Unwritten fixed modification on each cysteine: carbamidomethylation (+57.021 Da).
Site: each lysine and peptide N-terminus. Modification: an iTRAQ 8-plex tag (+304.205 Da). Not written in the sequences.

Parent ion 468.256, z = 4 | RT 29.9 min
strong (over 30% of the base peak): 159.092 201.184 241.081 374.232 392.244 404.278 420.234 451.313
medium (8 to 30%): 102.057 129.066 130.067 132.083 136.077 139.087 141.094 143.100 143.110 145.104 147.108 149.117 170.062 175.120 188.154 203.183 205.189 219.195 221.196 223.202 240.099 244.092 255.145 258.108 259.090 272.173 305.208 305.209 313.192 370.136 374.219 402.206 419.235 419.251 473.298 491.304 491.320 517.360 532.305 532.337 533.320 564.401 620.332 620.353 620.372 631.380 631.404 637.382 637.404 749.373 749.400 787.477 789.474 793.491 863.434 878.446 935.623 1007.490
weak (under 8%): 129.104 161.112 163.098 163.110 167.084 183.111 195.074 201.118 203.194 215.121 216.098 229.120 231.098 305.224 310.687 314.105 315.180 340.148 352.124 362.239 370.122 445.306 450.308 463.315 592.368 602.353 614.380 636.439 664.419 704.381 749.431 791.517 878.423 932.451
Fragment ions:
- 451.313: y1 +K
- 564.401: y2 +I
- 420.234: b1 +D
- 533.320: b2 +I
- 620.353: b3 +S
- 863.434: b5 +QD
- 789.474: y4-H2O
- 602.353: b3-H2O
- 932.451: b6-H2O
- 392.244: a1
- 592.368: a3
- 305.209: cleaved tag
Match: DISQDSLQDIK
Probability correct: 90%
Mods: only the fixed ones | Molecular formula: C66[13C]14H136N20[15N]2O28 | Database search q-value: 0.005 | Protein match: RBR-type E3 ubiquitin transferase (ARIH1, A0ABI7Z1J1) | Precursor neutral mass: 1868.995 Da

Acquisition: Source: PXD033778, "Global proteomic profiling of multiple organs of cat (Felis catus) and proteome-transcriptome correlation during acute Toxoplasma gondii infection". This sample is of Felis catus origin. Experimental condition: time: 7 days post-infection. The protease used was trypsin. Tandem mass spectra were obtained on TripleTOF 5600.